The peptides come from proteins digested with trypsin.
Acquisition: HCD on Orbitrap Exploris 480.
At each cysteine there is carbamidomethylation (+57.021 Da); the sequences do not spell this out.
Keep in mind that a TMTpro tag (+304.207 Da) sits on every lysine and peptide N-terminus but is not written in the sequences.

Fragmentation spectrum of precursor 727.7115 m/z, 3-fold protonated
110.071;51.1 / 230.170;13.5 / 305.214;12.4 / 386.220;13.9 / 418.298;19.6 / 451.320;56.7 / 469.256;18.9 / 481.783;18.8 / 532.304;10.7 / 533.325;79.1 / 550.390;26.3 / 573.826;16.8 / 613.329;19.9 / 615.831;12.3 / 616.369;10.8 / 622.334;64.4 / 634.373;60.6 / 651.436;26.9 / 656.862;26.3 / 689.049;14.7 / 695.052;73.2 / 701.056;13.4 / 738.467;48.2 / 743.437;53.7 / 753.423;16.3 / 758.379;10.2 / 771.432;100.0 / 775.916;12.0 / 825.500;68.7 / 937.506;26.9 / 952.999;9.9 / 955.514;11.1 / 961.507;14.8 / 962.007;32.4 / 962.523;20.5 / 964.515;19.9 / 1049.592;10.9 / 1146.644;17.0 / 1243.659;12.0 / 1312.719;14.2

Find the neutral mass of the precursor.
Mass (neutral) 2180.113 Da, computed as (m/z − 1.00728) × 3.

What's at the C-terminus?
Lysine (K).

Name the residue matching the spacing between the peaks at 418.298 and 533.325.
The peaks are 115.027 apart, matching aspartate (D) with residue mass 115.027.

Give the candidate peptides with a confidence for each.
IDTHPS(+79.97)PSHSSTVK
Match probability: 0.99
Alternative assignments: none

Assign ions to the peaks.
mz,ion
451.32,y1
550.39,y2
651.44,y3
738.47,y4
825.50,y5
481.78,y6(2+)
1049.59,y7
1146.64,y8
573.83,y8(2+)
418.30,b1
533.33,b2
634.37,b3
771.43,b4
386.22,b4(2+)
1312.72,y10-H3PO4
656.86,y10-H3PO4(2+)
775.92,y12-H3PO4(2+)
753.42,b4-H2O
937.51,b6-H3PO4
469.26,b6-H3PO4(2+)
743.44,a4
695.05,prec-H3PO4(3+)
110.07,H immonium
305.21,whole tag

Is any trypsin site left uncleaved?
No, none.

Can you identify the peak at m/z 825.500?
The peak at m/z 825.500 comes from y5, that is, the last 5 residues (SSTVK), charge 1+.